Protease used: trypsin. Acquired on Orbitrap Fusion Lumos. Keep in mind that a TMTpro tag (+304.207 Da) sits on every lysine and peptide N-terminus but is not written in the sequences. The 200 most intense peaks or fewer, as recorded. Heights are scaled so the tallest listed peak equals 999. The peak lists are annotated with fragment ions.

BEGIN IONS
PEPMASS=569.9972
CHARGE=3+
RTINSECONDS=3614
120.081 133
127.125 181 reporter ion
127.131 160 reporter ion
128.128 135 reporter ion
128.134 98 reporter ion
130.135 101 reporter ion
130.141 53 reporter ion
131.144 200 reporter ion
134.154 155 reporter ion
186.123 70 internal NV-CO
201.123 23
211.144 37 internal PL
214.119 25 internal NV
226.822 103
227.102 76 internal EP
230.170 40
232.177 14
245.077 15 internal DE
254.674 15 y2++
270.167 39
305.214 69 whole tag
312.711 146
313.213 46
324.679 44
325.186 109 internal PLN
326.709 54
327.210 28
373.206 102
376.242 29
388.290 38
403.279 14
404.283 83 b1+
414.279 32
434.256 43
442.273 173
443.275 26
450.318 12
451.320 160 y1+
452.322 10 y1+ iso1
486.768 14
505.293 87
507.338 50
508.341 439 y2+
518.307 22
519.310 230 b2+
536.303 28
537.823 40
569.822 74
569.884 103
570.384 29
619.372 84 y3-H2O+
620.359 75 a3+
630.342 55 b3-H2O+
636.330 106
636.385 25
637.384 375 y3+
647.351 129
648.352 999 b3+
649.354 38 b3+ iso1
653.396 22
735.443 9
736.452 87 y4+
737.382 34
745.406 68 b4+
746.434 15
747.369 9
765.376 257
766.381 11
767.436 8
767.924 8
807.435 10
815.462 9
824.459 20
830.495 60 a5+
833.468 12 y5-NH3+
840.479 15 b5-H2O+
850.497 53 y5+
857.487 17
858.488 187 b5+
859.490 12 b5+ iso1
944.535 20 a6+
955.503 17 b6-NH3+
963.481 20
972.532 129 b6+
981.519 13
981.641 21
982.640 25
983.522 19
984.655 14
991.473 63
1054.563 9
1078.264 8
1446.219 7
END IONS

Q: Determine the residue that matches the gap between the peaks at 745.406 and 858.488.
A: With a residue mass of 113.084, leucine or isoleucine (L/I) matches the gap of 113.082.

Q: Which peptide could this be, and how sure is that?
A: VDEPLNVEGK
Reliability: secure
Competing matches: nothing close